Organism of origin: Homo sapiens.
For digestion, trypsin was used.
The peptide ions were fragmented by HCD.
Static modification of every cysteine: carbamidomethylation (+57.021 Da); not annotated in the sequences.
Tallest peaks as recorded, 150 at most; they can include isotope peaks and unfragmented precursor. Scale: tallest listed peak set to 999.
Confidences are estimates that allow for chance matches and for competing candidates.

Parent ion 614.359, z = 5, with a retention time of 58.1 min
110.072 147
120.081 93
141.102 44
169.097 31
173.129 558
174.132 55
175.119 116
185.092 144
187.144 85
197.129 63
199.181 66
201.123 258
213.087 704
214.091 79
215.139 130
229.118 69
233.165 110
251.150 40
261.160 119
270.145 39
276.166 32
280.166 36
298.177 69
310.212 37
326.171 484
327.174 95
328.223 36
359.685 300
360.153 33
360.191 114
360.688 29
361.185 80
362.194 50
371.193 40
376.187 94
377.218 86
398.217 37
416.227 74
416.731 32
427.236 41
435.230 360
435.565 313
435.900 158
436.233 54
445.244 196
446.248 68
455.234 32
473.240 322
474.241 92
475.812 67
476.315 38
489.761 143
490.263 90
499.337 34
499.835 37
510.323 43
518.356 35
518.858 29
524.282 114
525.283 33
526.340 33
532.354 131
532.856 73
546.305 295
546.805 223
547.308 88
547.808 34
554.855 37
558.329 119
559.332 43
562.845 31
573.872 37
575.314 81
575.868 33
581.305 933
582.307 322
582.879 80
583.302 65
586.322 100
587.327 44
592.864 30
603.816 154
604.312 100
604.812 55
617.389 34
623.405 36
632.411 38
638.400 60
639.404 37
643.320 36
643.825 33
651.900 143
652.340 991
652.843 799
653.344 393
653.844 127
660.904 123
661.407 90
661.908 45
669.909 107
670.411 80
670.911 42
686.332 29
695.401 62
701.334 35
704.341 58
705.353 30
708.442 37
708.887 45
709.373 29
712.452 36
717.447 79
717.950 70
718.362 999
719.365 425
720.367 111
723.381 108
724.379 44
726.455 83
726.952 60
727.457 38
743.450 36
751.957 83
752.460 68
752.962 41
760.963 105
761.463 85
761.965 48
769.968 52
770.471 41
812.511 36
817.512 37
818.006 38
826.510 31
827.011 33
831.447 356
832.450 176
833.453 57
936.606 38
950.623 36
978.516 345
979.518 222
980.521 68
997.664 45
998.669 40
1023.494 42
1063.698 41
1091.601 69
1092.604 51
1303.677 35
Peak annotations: 175.12 (y1 +R), 276.17 (y2 +T), 377.22 (y3 +T), 524.28 (y4 +F), 581.31 (y5 +G), 718.36 (y6 +H), 359.69 (y6++), 831.45 (y7 +I), 416.23 (y7++), 978.52 (y8 +F), 489.76 (y8++), 1091.60 (y9 +I), 546.31 (y9++), 603.82 (y10++ +D), 1303.68 (y11 +P), 652.34 (y11++), 435.23 (y11+++), 708.89 (y12++ +I), 201.12 (b2 +SL), 298.18 (b3 +P), 638.40 (b6 +ALR), 936.61 (b9 +GKL), 575.87 (b11++ +TI), 632.41 (b12++ +I), 726.46 (b14++ +TS), 769.97 (b15++ +S), 826.51 (b16++ +L), 701.33 (y6-NH3), 280.17 (b3-H2O), 510.32 (b10-H2O++), 623.41 (b12-H2O++), 717.45 (b14-H2O++), 760.96 (b15-H2O++), 817.51 (b16-H2O++), 173.13 (a2), 141.10 (int. PA-CO), 169.10 (int. PA), 185.09 (int. PD-CO), 187.14 (int. LT-CO), 197.13 (int. LT-H2O), 213.09 (int. PD), 215.14 (int. LT), 229.12 (int. DI), 233.17 (int. IF-CO), 251.15 (int. IH), 261.16 (int. IF), 310.21 (int. LTI-H2O), 326.17 (int. IPD), 328.22 (int. LTI), 376.19 (int. DIF), 398.22 (int. FIH), 473.24 (int. PDIF), 586.32 (int. PDIFI), 723.38 (int. PDIFIH), 110.07 (imm. H), 120.08 (imm. F), 174.13 (a2 iso1), 214.09 (int. PD iso1), 327.17 (int. IPD iso1), 360.19 (y6++ iso1), 416.73 (y7++ iso1), 435.57 (y11+++ iso1), 435.90 (y11+++ iso2), 436.23 (y11+++ iso3), 474.24 (int. PDIF iso1), 490.26 (y8++ iso1), 525.28 (y4 iso1), 546.81 (y9++ iso1), 547.31 (y9++ iso2), 547.81 (y9++ iso3), 582.31 (y5 iso1), 587.33 (int. PDIFI iso1), 604.31 (y10++ iso1), 604.81 (y10++ iso2), 639.40 (b6 iso1), 652.84 (y11++ iso1), 653.34 (y11++ iso2), 653.84 (y11++ iso3), 717.95 (b14-H2O++ iso1), 719.37 (y6 iso1), 720.37 (y6 iso2), 724.38 (int. PDIFIH iso1), 726.95 (b14++ iso1), 727.46 (b14++ iso2), 761.46 (b15-H2O++ iso1), 761.97 (b15-H2O++ iso2), 770.47 (b15++ iso1), 818.01 (b16-H2O++ iso1), 827.01 (b16++ iso1), 832.45 (y7 iso1), 833.45 (y7 iso2), 979.52 (y8 iso1), 980.52 (y8 iso2), 1092.60 (y9 iso1)
Peptide: SLPALRGKLTIITSSLIPDIFIHGFTTR
Confidence in the match: 99%
PTMs: none
Chemical formula: C142H235N37O38
Theoretical neutral mass: 3066.7594 Da
Share of listed intensity explained: 83%
Protein's organism: Homo sapiens
Residues whose order the peaks leave open: S1-L2, A4-R6, G7-L9, T10-I11, T13-S14